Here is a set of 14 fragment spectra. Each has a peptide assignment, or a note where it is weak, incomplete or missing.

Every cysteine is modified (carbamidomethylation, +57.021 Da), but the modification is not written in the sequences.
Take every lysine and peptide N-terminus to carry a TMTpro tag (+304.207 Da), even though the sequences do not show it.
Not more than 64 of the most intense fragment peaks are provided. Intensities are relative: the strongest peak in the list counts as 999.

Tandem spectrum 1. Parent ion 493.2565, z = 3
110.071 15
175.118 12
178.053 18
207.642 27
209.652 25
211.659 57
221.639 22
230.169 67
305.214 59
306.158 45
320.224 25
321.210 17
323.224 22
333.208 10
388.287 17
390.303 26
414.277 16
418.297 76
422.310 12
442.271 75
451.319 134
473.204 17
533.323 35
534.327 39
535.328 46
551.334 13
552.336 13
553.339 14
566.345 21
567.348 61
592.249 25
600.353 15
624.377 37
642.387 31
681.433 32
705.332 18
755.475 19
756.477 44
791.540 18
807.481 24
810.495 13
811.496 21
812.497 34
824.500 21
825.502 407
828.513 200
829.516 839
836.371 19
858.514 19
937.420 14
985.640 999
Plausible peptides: {"HVTMIGNDMR": "90%"}
Cleavages seen: 7 of 9
Matched peaks: immonium H at 110.071, y1 at 175.118, b1++ at 221.639, tag ion at 305.214, y2 at 306.158, a1 at 414.277, b1 at 442.271, y5 at 592.249, b3-H2O at 624.377, b3 at 642.387, y6 at 705.332, y7 at 836.371, y8 at 937.420

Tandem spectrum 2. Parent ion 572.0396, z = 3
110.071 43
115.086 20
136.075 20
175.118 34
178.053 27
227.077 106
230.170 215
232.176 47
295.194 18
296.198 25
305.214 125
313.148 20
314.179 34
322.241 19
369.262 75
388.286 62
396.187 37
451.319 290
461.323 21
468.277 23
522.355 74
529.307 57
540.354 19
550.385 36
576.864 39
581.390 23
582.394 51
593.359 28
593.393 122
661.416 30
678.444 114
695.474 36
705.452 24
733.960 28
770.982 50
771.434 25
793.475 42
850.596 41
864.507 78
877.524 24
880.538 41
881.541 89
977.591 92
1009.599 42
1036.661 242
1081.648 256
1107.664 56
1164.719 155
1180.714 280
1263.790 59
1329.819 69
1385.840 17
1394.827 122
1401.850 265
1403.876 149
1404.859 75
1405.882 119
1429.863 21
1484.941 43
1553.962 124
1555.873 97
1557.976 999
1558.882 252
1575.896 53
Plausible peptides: {"KIADQVK": "95%"}
Cleavages seen: 6 of 6
Matched peaks: tag ion at 305.214, b1++ at 369.262, y1 at 451.319, b3++ at 461.323, y2 at 550.385, y3-NH3 at 661.416, y3 at 678.444, y4 at 793.475, b2 at 850.596, y5 at 864.507, y6 at 977.591, b4 at 1036.661, b5 at 1164.719, b6 at 1263.790

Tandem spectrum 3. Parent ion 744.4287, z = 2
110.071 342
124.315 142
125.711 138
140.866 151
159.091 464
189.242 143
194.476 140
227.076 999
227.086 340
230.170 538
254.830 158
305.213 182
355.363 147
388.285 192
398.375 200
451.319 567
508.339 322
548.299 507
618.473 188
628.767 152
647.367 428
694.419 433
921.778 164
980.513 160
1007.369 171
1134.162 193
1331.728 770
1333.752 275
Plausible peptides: {"NEVFWGK": "75%"}
Matched peaks: immonium W at 159.091, tag ion at 305.213, y1 at 451.319, y2 at 508.339, b2 at 548.299, b3 at 647.367, y3 at 694.419, b5 at 980.513

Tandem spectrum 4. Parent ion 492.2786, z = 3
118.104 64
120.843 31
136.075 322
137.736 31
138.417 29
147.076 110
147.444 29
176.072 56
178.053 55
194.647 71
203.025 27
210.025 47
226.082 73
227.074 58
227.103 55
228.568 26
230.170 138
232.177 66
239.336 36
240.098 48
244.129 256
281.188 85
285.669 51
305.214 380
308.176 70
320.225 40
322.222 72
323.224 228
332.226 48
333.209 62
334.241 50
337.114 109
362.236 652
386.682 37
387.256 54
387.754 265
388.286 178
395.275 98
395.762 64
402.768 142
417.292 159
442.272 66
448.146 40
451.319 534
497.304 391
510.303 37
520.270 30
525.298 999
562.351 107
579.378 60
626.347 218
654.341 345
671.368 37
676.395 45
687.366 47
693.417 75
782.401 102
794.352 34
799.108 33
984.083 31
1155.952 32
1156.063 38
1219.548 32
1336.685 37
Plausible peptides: {"GYEQNQK": "90%"}
Cleavages seen: 6 of 6
Matched peaks: immonium Y at 136.075, tag ion at 305.214, a1 at 334.241, b1 at 362.236, y1 at 451.319, a2 at 497.304, b2 at 525.298, y2-NH3 at 562.351, y2 at 579.378, a3 at 626.347, b3 at 654.341, y3-NH3 at 676.395, y3 at 693.417, b4 at 782.401

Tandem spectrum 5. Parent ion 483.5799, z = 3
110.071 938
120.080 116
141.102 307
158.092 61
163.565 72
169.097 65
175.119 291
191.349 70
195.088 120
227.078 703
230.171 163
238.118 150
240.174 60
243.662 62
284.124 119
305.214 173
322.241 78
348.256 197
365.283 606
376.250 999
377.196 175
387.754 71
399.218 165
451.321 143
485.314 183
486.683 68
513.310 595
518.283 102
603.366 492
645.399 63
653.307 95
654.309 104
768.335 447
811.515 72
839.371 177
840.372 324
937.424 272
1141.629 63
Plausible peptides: {"AHPADFEAMR": "95%"}
Cleavages seen: 7 of 9
Matched peaks: immonium H at 110.071, immonium F at 120.080, internal PA-CO at 141.102, y1-NH3 at 158.092, internal PA at 169.097, y1 at 175.119, internal PAD at 284.124, tag ion at 305.214, a1 at 348.256, b1 at 376.250, y3 at 377.196, a2 at 485.314, b2 at 513.310, y5 at 653.307, y6 at 768.335, y7 at 839.371

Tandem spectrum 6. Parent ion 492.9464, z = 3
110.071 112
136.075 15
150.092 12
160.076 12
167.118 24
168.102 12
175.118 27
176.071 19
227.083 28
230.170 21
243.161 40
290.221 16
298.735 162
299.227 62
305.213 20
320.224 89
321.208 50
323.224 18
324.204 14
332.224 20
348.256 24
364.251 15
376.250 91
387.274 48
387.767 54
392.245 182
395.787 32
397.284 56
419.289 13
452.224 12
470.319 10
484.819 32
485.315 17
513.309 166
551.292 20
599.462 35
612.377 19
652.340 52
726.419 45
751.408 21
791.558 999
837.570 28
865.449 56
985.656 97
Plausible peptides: {"AHVNVTVYNR": "99%"}
Cleavages seen: 8 of 9
Matched peaks: immonium H at 110.071, immonium Y at 136.075, y1 at 175.118, tag ion at 305.213, a1 at 348.256, b1 at 376.250, y3 at 452.224, a2 at 485.315, b2 at 513.309, y4 at 551.292, b3 at 612.377, y5 at 652.340, b4 at 726.419, y6 at 751.408, y7 at 865.449

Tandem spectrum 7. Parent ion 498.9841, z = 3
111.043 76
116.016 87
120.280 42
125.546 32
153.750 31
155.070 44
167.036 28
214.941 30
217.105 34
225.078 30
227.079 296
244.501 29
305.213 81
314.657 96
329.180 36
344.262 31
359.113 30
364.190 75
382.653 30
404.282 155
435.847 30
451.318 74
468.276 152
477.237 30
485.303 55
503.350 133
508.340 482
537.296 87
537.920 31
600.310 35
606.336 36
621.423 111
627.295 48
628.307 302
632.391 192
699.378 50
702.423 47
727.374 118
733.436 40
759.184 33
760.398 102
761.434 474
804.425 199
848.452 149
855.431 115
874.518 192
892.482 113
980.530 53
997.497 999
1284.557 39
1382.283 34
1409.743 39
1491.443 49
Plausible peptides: {"VVEELLGK": "99%"}
Cleavages seen: 7 of 7
Matched peaks: tag ion at 305.213, b1 at 404.282, y1 at 451.318, b2 at 503.350, y2 at 508.340, y3 at 621.423, b3 at 632.391, a4 at 733.436, b4 at 761.434, b5 at 874.518

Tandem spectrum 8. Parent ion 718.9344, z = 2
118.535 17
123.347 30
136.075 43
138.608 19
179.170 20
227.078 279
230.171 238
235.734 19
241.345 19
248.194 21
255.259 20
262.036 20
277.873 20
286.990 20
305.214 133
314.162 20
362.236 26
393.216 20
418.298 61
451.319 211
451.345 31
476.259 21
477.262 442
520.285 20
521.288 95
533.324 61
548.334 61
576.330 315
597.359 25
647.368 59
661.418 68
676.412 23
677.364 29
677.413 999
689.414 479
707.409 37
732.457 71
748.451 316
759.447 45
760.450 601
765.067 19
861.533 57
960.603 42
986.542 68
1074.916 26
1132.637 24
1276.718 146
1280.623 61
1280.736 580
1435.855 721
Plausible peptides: {"GDVLAPEK": "90%"}
Cleavages seen: 6 of 7
Matched peaks: tag ion at 305.214, b1 at 362.236, y1 at 451.319, b2 at 477.262, a3 at 548.334, b3 at 576.330, a4 at 661.418, y3 at 677.413, b4 at 689.414, a5 at 732.457, y4 at 748.451, b5 at 760.450, y5 at 861.533, y6 at 960.603, b7 at 986.542

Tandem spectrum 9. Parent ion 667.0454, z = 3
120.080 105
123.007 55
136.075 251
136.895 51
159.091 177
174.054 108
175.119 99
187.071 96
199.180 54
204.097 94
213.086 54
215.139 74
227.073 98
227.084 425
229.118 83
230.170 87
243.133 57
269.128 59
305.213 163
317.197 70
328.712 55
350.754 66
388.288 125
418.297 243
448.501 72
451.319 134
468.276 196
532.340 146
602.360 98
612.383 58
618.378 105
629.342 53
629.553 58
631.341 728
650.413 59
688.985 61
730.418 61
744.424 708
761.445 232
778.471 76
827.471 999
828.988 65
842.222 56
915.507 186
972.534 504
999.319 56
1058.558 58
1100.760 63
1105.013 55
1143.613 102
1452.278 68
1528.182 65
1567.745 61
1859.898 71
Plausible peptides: {"YYILDLSPQNSLIR": "98%"}
Cleavages seen: 8 of 13
Matched peaks: immonium Y at 136.075, y1 at 175.119, internal LD at 229.118, tag ion at 305.213, b1 at 468.276, y5 at 602.360, b2 at 631.341, y6 at 730.418, b3 at 744.424, y7 at 827.471, b5 at 972.534

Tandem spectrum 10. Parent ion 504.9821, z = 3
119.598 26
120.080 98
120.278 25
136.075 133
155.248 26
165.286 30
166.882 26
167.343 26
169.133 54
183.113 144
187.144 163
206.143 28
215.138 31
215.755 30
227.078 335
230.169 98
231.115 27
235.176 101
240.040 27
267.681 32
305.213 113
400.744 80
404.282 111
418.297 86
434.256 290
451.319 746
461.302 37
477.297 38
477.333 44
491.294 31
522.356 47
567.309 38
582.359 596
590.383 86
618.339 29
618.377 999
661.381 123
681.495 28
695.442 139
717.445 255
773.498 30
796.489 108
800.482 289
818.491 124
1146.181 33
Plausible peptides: {"EAIVTLMK": "95%"}
Cleavages seen: 6 of 7
Matched peaks: internal TL-CO at 187.144, internal TL at 215.138, tag ion at 305.213, b1 at 434.256, y1 at 451.319, a2 at 477.297, y2 at 582.359, a3 at 590.383, b3 at 618.377, y3 at 695.442, b4 at 717.445, y4 at 796.489, b5-H2O at 800.482, b5 at 818.491

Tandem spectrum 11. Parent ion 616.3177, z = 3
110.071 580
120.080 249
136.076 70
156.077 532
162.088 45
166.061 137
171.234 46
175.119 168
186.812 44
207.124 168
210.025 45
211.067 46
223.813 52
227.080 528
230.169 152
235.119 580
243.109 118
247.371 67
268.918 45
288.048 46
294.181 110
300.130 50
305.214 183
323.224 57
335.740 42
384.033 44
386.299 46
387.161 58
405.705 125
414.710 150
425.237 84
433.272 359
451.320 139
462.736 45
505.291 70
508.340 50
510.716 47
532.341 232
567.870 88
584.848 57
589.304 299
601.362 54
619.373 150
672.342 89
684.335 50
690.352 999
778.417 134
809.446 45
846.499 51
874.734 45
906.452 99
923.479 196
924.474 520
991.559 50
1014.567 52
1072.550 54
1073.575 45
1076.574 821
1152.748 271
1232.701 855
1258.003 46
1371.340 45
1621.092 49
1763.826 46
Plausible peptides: {"QVFEDPHTAGTNAR": "90%"}
Cleavages seen: 6 of 13
Matched peaks: immonium H at 110.071, immonium F at 120.080, y1 at 175.119, tag ion at 305.214, b1 at 433.272, y9++ at 462.736, b2 at 532.341, y6 at 589.304, y7-H2O at 672.342, y7 at 690.352, b5-NH3 at 906.452, b5 at 923.479

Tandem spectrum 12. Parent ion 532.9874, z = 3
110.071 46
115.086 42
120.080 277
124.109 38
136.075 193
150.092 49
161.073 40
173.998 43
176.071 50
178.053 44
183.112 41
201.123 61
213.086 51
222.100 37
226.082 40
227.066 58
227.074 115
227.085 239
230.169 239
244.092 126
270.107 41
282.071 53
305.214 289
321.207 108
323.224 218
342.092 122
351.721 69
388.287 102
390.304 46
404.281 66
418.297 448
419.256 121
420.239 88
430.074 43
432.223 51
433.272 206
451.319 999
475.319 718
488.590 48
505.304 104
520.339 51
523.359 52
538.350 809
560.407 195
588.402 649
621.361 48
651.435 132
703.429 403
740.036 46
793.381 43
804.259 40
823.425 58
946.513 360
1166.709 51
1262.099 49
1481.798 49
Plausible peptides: {"LGLDQDLSK": "95%"}
Cleavages seen: 7 of 8
Matched peaks: internal LS-H2O at 183.112, internal LS at 201.123, internal DQ at 244.092, tag ion at 305.214, a1 at 390.304, b1 at 418.297, y1 at 451.319, b2 at 475.319, y2-H2O at 520.339, y2 at 538.350, a3 at 560.407, b3 at 588.402, y3 at 651.435, b4 at 703.429, b6 at 946.513

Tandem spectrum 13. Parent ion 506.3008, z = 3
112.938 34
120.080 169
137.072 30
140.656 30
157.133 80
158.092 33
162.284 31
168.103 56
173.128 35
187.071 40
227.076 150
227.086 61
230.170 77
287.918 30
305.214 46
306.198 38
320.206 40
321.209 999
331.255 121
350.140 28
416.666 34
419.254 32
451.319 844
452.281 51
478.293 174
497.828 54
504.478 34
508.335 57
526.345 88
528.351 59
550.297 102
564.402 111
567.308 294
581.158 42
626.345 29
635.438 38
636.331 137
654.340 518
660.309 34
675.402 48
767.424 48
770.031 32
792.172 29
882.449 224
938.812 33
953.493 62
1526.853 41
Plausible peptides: {"FDSLDALK": "98%"}
Cleavages seen: 7 of 7
Matched peaks: immonium F at 120.080, internal DA at 187.071, tag ion at 305.214, y1 at 451.319, b1 at 452.281, y2 at 564.402, b2 at 567.308, a3 at 626.345, y3 at 635.438, b3-H2O at 636.331, b3 at 654.340, b4 at 767.424, b5 at 882.449, b6 at 953.493

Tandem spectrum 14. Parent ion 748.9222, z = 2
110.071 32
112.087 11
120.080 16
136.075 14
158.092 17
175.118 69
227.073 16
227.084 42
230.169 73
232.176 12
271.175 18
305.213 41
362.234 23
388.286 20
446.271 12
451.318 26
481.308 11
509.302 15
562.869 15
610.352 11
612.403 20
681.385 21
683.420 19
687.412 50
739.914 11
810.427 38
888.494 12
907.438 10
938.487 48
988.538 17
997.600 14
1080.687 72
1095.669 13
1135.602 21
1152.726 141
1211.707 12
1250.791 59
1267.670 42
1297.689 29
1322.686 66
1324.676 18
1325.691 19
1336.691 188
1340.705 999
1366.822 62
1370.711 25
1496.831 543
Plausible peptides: {"GFTAEQITGLR": "90%"}
Cleavages seen: 8 of 10
Matched peaks: immonium R-NH3 at 112.087, immonium F at 120.080, y1-NH3 at 158.092, y1 at 175.118, y2-NH3 at 271.175, tag ion at 305.213, b1 at 362.234, y4 at 446.271, a2 at 481.308, b2 at 509.302, b3 at 610.352, b4 at 681.385, y6 at 687.412, precursor-H2O++ at 739.914, b5 at 810.427, b6 at 938.487, y9 at 988.538, y10 at 1135.602, precursor at 1496.831

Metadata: Cleaved with trypsin. Instrument: Orbitrap Exploris 480. The software merged each recognised isotope cluster into one peak at charge 1.